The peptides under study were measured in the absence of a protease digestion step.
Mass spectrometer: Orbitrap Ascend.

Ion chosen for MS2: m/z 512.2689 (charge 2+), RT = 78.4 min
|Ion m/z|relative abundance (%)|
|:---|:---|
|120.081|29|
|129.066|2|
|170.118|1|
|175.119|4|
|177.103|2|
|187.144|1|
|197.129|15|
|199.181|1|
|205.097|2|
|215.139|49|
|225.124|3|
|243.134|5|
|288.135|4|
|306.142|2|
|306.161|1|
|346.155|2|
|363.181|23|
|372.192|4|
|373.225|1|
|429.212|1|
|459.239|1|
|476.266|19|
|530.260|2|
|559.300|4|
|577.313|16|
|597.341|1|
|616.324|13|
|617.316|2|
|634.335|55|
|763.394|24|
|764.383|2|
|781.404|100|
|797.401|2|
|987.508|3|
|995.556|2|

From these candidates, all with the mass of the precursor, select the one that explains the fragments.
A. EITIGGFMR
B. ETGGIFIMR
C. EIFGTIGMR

Answer C: EIFGTIGMR.

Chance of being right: 99%
Annotated peaks:
| m/z | ion |
|---|---|
| 175.119 | y1+ |
| 306.161 | y2+ |
| 363.181 | y3+ |
| 476.266 | y4+ |
| 577.313 | y5+ |
| 634.335 | y6+ |
| 781.404 | y7+ |
| 243.134 | b2+ |
| 346.155 | y3-NH3+ |
| 459.239 | y4-NH3+ |
| 559.300 | y5-H2O+ |
| 616.324 | y6-H2O+ |
| 763.394 | y7-H2O+ |
| 764.383 | y7-NH3+ |
| 225.124 | b2-H2O+ |
| 372.192 | b3-H2O+ |
| 429.212 | b4-H2O+ |
| 530.260 | b5-H2O+ |
| 215.139 | a2+ |
| 177.103 | int. FG-CO |
| 205.097 | int. FG |
| 120.081 | imm(F) |